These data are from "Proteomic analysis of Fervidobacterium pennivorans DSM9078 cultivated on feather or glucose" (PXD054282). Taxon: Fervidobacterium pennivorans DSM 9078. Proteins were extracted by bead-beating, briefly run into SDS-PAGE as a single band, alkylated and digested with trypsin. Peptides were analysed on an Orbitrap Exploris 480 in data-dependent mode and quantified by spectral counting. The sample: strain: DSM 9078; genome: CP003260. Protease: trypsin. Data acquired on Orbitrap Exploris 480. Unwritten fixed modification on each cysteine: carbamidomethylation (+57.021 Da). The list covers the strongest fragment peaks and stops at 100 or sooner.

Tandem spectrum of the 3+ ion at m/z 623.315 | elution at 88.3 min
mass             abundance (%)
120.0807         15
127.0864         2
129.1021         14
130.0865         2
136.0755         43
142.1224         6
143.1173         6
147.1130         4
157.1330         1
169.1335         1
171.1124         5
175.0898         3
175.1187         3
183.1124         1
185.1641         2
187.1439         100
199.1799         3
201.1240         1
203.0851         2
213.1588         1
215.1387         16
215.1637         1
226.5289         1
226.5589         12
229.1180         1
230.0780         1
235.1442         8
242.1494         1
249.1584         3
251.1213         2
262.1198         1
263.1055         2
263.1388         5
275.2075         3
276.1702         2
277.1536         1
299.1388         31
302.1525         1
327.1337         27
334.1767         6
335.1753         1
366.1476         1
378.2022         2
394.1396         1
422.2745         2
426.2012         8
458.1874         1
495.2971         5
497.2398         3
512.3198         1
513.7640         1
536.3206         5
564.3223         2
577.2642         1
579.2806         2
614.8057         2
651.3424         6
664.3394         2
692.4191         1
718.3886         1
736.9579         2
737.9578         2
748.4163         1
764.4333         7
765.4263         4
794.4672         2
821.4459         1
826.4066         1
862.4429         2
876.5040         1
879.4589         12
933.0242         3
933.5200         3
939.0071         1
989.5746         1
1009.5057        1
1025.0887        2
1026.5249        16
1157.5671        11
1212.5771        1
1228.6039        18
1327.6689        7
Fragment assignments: y1 +K = 147.1130; y2 +K = 275.2075; y3 +F = 422.2745; y4 +N = 536.3206; y5 +D = 651.3424; y6 +I = 764.4333; y7 +D = 879.4589; y8 +F = 1026.5249; y8++ = 513.7640; y9 +M = 1157.5671; y9++ = 579.2806; y10 +A = 1228.6039; y10++ = 614.8057; y11 +V = 1327.6689; y11++ = 664.3394; b2 +TI = 215.1387; b3 +Y = 378.2022; y1-H2O = 129.1021; y1-NH3 = 130.0865; y8-NH3 = 1009.5057; a2 = 187.1439; internal VA-CO = 143.1173; internal VA = 171.1124; internal AM-CO = 175.0898; internal DI-CO = 201.1240; internal AM = 203.0851; internal DI = 229.1180; internal DN = 230.0780; internal YV-CO = 235.1442; internal IY-CO = 249.1584; internal NF = 262.1198; internal YV = 263.1388; internal FK = 276.1702; internal IY = 277.1536; internal YY-CO = 299.1388; internal VAM = 302.1525; internal YY = 327.1337; internal YVA = 334.1767; internal MFD = 394.1396; internal YYV = 426.2012; internal DIDN = 458.1874; internal YYVA = 497.2398; F immonium = 120.0807; Y immonium = 136.0755
Match: TIYYVAMFDIDNFKK
Certainty: very high, 99%
Other possibilities: n/a
Mods: none | Monoisotopic mass: 1866.9226 Da | Explained intensity: 83% | Bond coverage: 13 of 14 | From protein: Diguanylate cyclase (GGDEF) domain-containing protein (Ferpe_0872, H9UBU3) | Protein positions: 326-340 | Protein's organism: Fervidobacterium pennivorans | Stretches of unproven order: T1-I2